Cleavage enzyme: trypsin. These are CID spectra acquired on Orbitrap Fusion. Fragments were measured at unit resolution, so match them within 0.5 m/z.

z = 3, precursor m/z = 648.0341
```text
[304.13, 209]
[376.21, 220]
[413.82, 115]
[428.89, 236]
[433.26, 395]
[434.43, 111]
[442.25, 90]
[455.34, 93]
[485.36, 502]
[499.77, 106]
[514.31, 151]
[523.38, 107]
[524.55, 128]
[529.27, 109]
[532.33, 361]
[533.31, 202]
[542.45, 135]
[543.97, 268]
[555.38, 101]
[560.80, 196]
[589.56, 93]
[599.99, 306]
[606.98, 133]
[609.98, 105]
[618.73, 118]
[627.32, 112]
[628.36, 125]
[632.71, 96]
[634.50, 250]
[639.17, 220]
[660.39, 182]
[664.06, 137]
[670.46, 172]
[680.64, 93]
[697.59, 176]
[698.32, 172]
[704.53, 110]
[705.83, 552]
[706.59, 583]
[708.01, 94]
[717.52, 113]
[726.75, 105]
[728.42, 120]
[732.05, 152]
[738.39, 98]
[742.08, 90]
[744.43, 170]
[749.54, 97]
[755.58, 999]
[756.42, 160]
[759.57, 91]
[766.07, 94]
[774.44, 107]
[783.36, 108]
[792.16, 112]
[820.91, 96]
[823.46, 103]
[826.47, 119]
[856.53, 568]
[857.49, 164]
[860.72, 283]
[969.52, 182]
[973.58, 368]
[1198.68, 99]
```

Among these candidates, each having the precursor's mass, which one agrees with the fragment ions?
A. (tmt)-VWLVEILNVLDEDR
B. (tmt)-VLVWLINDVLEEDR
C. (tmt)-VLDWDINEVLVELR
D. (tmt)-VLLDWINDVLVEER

Candidate D.

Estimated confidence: confident, 99%
Assignments:
304.13,y2
433.26,y3
434.43,y3 M+1
442.25,b2
485.36,b6++
514.31,y4-H2O
532.33,y4
542.45,b7++
543.97,y9++
555.38,b3
599.99,b8++
627.32,y5-H2O
670.46,b4
705.83,b10++
744.43,y6
755.58,b11++
856.53,b5
857.49,b5 M+1
969.52,b6
973.58,y8
1198.68,b8